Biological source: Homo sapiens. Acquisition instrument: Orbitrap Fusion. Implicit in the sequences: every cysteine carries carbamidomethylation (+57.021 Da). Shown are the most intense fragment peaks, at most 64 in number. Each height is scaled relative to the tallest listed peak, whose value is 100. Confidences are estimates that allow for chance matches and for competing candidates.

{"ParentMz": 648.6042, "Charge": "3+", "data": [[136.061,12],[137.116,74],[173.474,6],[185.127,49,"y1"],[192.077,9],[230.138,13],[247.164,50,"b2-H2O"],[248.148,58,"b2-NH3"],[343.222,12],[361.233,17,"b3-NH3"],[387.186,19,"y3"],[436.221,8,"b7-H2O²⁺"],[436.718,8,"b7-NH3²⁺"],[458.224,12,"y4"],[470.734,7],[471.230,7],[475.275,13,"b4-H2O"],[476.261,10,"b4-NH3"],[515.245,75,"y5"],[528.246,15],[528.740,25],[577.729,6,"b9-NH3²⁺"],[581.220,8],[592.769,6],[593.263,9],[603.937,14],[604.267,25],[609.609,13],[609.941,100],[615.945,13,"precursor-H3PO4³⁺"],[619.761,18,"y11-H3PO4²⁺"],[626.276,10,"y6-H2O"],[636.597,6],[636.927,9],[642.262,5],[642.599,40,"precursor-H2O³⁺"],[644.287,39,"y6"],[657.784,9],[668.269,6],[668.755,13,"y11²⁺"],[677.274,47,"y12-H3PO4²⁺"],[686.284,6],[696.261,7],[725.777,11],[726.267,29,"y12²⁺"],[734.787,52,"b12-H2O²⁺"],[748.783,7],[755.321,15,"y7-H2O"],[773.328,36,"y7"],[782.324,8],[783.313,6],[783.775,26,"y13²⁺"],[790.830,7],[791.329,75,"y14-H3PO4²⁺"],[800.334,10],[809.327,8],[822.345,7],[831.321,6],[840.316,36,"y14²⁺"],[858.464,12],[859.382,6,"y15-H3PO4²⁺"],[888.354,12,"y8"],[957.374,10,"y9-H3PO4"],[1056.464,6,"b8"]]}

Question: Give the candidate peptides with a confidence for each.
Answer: QK[+8.0142]IDDR[+10.0083]DS[+79.9663]DEEGASDR[+10.0083] (99%)

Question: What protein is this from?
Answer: ATP-dependent RNA helicase DDX54 (DDX54, Q8TDD1), residues 775 to 790.

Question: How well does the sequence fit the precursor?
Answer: From the calculated m/z, 648.6039, an error of +0.4 ppm follows.